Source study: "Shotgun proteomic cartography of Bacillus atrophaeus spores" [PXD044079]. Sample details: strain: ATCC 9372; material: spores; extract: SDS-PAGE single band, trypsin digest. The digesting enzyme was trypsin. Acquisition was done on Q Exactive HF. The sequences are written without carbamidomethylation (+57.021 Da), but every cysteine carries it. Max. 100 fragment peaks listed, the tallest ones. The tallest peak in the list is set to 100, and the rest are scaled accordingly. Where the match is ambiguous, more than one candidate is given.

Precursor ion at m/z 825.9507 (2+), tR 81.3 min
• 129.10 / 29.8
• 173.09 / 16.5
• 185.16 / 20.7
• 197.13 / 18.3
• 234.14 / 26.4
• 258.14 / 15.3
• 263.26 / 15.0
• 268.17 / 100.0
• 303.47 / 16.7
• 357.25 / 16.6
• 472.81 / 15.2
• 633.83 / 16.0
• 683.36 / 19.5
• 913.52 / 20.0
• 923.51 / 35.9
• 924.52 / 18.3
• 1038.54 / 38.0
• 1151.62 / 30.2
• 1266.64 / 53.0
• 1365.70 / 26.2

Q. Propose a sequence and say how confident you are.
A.
#1 ATLVDIDGKVIEYSK | 99%

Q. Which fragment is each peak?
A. {"b3-H2O": 268.17, "y11": 1266.64, "y9": 1038.54, "y8": 923.51, "y10": 1151.62, "y1-H2O": 129.10, "y2": 234.14, "y12": 1365.70, "y12 2+": 683.36, "b2": 173.09, "y11 2+": 633.83}

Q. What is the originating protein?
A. Polyamine aminopropyltransferase (speE, A0ABN3ZF21), residues 103 to 117.

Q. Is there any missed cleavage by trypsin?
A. Number missed: 1, directly after K9.

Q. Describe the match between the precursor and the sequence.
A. Compared with the calculated m/z (825.9511), the error amounts to -0.5 ppm.

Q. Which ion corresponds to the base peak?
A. m/z 268.17: b3-H2O, the first 3 residues (ATL), charge 1+ after loss of water.